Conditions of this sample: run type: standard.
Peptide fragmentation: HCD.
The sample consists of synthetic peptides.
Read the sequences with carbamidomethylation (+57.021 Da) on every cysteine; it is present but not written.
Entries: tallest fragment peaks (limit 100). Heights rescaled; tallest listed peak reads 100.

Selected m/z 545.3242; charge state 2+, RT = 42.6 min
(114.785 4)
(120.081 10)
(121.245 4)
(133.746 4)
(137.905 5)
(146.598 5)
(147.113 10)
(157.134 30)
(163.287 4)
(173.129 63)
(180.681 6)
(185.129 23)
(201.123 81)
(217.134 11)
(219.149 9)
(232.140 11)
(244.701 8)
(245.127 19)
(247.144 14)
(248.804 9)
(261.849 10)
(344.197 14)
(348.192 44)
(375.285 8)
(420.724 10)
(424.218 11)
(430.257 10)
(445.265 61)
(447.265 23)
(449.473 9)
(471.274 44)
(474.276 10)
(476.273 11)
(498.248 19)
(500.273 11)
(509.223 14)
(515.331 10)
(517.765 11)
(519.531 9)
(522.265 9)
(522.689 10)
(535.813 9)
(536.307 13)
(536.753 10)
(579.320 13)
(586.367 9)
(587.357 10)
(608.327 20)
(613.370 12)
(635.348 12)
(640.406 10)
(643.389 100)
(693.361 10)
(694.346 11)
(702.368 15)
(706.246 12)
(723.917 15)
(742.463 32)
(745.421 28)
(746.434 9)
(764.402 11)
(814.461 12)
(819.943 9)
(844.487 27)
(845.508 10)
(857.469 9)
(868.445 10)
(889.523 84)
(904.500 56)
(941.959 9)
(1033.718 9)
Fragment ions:
| m/z | ion |
|---|---|
| 515.331 | y4 |
| 586.367 | y5 +A |
| 643.389 | y6 +G |
| 742.463 | y7 +V |
| 889.523 | y8 +F |
| 445.265 | y8++ |
| 201.123 | b2 +TV |
| 348.192 | b3 +F |
| 447.265 | b4 +V |
| 173.129 | a2 |
| 157.134 | internal AI-CO |
| 185.129 | internal AI |
| 219.149 | internal VF-CO |
| 247.144 | internal VF |
| 120.081 | imm F |
ID: TVFVGAINIR
Conf.: almost certain, 99%
Also possible: none
Elemental formula: C50H84N14O13
Calculated mass: 1088.6342 Da
Matched intensity: 46%
Bond coverage: 5 of 9